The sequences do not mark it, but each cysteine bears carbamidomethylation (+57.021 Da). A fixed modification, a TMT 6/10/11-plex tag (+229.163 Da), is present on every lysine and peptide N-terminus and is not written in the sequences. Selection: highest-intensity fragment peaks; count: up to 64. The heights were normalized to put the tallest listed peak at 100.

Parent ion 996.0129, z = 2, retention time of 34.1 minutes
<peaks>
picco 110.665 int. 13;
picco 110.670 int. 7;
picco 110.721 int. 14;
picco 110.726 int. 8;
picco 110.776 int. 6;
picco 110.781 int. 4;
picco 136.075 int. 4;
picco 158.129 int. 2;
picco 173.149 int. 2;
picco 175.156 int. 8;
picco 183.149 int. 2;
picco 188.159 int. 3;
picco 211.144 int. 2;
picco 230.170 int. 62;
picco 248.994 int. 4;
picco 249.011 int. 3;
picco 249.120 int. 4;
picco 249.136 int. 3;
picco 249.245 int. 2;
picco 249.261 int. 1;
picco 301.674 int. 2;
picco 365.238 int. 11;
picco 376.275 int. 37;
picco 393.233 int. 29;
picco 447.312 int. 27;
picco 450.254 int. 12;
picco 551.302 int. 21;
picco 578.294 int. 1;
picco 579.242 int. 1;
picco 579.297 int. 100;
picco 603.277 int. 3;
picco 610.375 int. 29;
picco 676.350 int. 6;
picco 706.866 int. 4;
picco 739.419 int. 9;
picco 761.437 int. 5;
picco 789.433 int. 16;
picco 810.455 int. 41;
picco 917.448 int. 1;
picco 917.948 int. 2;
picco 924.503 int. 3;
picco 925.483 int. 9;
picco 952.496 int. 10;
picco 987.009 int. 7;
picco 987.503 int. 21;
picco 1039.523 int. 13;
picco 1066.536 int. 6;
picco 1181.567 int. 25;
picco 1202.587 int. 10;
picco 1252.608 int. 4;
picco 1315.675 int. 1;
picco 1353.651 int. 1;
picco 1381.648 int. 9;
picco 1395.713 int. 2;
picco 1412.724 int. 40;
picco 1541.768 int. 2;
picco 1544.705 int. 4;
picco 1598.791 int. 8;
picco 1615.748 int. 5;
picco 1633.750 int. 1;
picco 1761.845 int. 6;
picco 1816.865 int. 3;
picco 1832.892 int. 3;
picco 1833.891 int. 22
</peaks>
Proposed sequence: YGEPLYNDAEYAK
Est. probability: 99%
Formula: C86[13C]8H137N17[15N]2O28
Precursor error: +1.2 ppm
Explained intensity: 82%
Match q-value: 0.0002
Organism: Oceanidesulfovibrio marinus
Neutral mass: 1990.011 Da
Annotated peaks:
b3 579.30
intact tag 230.17
y5 810.46
y10 1412.72
y1 376.28
y3 610.38
b1 393.23
y2 447.31
b8 1181.57
a3 551.30
p-NH3 2+ 987.50
b5 789.43
y7 1039.52
b2 450.25
a1 365.24
b6 952.50
y8 1202.59
b10 1381.65
y4 739.42
y6 925.48
y12 1598.79
p-H2O 2+ 987.01
b7 1066.54
b4 676.35
a5 761.44
b12 1615.75
b11 1544.71
y10 2+ 706.87
b9 1252.61
imm(Y) 136.08
internal PLYND 603.28
a6 924.50
internal PL 211.14
y11 1541.77
internal PL-CO 183.15
a10 1353.65
y9 1315.68

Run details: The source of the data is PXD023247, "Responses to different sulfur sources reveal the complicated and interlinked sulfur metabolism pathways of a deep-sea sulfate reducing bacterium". Organism: Oceanidesulfovibrio marinus. Conditions of this sample: run type: fraction series; strain: CS1; material: cells. Digestion of the proteins employed trypsin. The instrument was Q Exactive Plus, and the fragmentation method was HCD.